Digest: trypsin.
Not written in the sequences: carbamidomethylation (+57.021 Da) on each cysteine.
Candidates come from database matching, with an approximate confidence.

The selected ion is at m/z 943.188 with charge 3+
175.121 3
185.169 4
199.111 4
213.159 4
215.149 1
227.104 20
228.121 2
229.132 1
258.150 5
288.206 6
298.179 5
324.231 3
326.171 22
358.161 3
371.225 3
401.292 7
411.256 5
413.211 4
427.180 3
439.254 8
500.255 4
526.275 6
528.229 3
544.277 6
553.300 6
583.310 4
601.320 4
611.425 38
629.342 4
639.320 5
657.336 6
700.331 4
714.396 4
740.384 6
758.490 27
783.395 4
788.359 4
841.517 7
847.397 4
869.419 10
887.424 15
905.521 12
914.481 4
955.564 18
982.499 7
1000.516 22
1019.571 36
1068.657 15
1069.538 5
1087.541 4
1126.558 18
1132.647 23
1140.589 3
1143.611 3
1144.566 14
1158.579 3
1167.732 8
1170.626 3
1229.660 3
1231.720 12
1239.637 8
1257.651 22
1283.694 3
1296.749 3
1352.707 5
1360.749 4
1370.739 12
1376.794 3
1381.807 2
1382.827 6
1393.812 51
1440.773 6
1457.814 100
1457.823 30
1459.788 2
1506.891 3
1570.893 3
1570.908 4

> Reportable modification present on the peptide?
Yes, namely oxidation on M19.

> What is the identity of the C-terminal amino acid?
R, that is, arginine.

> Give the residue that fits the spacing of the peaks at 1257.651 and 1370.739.
The spacing of 113.088 matches leucine or isoleucine (L/I), whose residue mass is 113.084.

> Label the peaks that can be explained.
175.121 → y1 +R
288.206 → y2 +L
401.292 → y3 +L
611.425 → y5 +PI
758.490 → y6 +F
905.521 → y7 +M[+15.9949]
1019.571 → y8 +N
1132.647 → y9 +L
1231.720 → y10 +V
1360.749 → y11 +E
1457.823 → y12 +P
1570.908 → y13 +I
213.159 → b2 +VL
657.336 → b6
887.424 → b8 +TE
1000.516 → b9 +I
1087.541 → b10 +S
1144.566 → b11 +G
1257.651 → b12 +L
1370.739 → b13 +I
955.564 → y8-CH4SO
1068.657 → y9-CH4SO
1393.812 → y12-CH4SO
1440.773 → y12-NH3
1506.891 → y13-CH4SO
740.384 → b7-H2O
869.419 → b8-H2O
982.499 → b9-H2O
1069.538 → b10-H2O
1126.558 → b11-H2O
1239.637 → b12-H2O
1352.707 → b13-H2O
1229.660 → a12
227.104 → int PE
326.171 → int PEV
358.161 → int LED
371.225 → int ISGL
439.254 → int IPEV
553.300 → int PEVLN
700.331 → int PEVLNM[+15.9949]

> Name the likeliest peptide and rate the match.
VLEDSLTEISGLIPEVLNM[+15.9949]FPILLR [0.99]